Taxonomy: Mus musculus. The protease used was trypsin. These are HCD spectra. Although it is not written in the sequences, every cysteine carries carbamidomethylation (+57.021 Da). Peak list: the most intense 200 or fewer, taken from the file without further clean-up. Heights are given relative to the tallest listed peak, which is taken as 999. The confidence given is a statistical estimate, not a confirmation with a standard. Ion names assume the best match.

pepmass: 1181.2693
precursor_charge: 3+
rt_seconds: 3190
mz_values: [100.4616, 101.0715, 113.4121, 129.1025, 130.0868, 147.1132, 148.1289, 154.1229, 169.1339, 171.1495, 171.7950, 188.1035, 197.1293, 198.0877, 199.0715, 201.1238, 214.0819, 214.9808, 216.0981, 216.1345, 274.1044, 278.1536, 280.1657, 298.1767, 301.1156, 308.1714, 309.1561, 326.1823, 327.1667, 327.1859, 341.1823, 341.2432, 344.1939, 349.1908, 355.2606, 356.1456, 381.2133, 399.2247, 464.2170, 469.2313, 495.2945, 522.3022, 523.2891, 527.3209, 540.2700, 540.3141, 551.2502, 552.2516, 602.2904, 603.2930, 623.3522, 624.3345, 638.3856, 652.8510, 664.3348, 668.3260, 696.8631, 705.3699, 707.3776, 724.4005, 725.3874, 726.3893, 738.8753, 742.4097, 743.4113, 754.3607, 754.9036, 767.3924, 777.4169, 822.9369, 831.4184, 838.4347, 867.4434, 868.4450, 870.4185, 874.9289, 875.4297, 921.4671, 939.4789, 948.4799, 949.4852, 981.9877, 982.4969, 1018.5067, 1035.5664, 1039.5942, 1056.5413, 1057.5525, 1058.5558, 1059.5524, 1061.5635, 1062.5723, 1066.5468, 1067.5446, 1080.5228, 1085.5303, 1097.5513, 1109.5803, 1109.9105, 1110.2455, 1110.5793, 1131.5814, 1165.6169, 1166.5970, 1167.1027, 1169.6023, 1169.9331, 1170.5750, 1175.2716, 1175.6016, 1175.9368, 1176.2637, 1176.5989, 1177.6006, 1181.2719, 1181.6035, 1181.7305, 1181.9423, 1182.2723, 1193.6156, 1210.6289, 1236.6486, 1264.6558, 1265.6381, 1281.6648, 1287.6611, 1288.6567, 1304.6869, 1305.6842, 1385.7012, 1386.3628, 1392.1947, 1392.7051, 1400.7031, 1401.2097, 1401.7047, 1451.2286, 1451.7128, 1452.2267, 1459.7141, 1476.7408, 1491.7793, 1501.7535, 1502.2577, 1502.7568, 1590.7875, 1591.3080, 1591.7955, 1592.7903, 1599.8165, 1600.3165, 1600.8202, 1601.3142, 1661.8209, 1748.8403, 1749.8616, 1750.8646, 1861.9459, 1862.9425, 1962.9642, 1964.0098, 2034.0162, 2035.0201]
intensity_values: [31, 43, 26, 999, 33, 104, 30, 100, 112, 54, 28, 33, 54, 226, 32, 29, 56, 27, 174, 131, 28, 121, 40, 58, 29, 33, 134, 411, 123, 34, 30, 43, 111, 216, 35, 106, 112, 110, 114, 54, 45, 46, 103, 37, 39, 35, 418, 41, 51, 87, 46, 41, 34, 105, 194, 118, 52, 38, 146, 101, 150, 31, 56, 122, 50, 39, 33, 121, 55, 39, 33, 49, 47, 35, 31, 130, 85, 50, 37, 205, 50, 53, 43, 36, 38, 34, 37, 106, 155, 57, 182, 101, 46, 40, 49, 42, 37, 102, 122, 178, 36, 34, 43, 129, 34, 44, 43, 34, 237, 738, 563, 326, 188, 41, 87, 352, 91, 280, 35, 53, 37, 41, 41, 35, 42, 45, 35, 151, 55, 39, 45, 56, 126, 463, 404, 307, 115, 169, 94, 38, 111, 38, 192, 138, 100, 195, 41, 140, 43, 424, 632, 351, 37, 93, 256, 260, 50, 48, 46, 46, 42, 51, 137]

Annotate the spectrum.
147.1132: y1, 278.1536: y2, 349.1908: y3, 464.2170: y4, 551.2502: y5, 664.3348: y6, 777.4169: y7, 948.4799: y9, 1061.5635: y10, 1304.6869: y12, 652.8510: y12²⁺, 1476.7408: y14, 738.8753: y14²⁺, 1590.7875: y15, 1661.8209: y16, 831.4184: y16²⁺, 1748.8403: y17, 874.9289: y17²⁺, 1861.9459: y18, 1962.9642: y19, 981.9877: y19²⁺, 2034.0162: y20, 1166.5970: y23²⁺, 1287.6611: y25²⁺, 1400.7031: y27²⁺, 1451.2286: y28²⁺, 1501.7535: y29²⁺, 1599.8165: y31²⁺, 1109.5803: y32³⁺, 216.0981: b2, 344.1939: b3, 540.3141: b5, 742.4097: b7, 1097.5513: b10, 1210.6289: b11, 1281.6648: b12, 705.3699: b13²⁺, 754.9036: b14²⁺, 129.1025: y1-H2O, 130.0868: y1-NH3, 1459.7141: y14-NH3, 1392.1947: y27-NH3²⁺, 198.0877: b2-H2O, 199.0715: b2-NH3, 326.1823: b3-H2O, 327.1667: b3-NH3, 522.3022: b5-H2O, 523.2891: b5-NH3, 623.3522: b6-H2O, 624.3345: b6-NH3, 724.4005: b7-H2O, 725.3874: b7-NH3, 1080.5228: b10-NH3, 540.2700: b10-H2O²⁺, 1193.6156: b11-NH3, 1264.6558: b12-NH3, 1392.7051: b13-NH3, 696.8631: b13-NH3²⁺, 1491.7793: b14-NH3, 101.0715: a1, 188.1035: a2, 1175.2716: prec-H2O³⁺, 1175.6016: prec-NH3³⁺, 1181.2719: prec³⁺, 169.1339: int. PV-CO, 197.1293: int. PV, 201.1238: int. VT, 216.1345: int. SK, 274.1044: int. SDA, 280.1657: int. PVT-H2O, 298.1767: int. PVT, 356.1456: int. PEE, 399.2247: int. PVTT, 469.2313: int. PEEI, 668.3260: int. PEEIAQ, 327.1859: b3-H2O iso1, 552.2516: y5 iso1, 726.3893: b7-NH3 iso1, 743.4113: b7 iso1, 875.4297: y17²⁺ iso1, 949.4852: y9 iso1, 982.4969: y19²⁺ iso1, 1062.5723: y10 iso1, 1109.9105: y32³⁺ iso1, 1110.2455: y32³⁺ iso2, 1110.5793: y32³⁺ iso3, 1167.1027: y23²⁺ iso1, 1175.9368: prec-NH3³⁺ iso1, 1176.2637: prec-NH3³⁺ iso2, 1176.5989: prec-NH3³⁺ iso3, 1181.6035: prec³⁺ iso1, 1181.9423: prec³⁺ iso2, 1182.2723: prec³⁺ iso3, 1305.6842: y12 iso1, 1401.2097: y27²⁺ iso1, 1401.7047: y27²⁺ iso2, 1502.2577: y29²⁺ iso1, 1502.7568: y29²⁺ iso2, 1591.7955: y15 iso1, 1592.7903: y15 iso2, 1600.3165: y31²⁺ iso1, 1600.8202: y31²⁺ iso2, 1601.3142: y31²⁺ iso3, 1862.9425: y18 iso1

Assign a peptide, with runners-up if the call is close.
1) QSKPVTTPEEIAQVATISANGDKDIGNIISDAMK [99%]